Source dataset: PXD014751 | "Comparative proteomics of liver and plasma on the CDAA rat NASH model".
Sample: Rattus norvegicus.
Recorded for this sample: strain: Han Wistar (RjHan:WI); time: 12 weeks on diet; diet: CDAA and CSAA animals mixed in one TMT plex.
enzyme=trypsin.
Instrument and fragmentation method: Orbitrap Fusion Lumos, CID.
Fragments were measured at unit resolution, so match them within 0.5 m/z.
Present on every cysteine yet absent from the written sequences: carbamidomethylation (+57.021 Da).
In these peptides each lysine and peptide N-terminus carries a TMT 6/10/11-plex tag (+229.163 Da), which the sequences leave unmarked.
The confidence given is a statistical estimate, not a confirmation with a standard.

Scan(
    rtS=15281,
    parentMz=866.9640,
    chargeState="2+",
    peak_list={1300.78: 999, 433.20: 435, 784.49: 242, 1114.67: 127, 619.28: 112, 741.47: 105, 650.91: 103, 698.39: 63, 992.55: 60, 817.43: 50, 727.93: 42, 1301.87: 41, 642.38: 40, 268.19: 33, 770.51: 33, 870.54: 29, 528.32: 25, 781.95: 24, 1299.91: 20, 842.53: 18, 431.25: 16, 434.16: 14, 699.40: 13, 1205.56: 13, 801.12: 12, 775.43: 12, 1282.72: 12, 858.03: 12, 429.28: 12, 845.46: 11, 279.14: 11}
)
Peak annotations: {"279.14": "y2", "433.20": "y4", "619.28": "y5", "992.55": "y8", "429.28": "b3", "528.32": "b4", "642.38": "b5", "741.47": "b6", "870.54": "b7", "1114.67": "b9", "1300.78": "b10", "1282.72": "b10-H2O", "434.16": "y4 isotope", "1301.87": "b10 isotope"}
Rank 1: AAGVNVEPFWPGLF, 99%
Modifications: only the fixed ones
Error: -3.0 ppm
Cleavages seen: 8 of 13
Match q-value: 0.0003
Precursor neutral mass: 1731.913 Da
Termini: one end was not made by the enzyme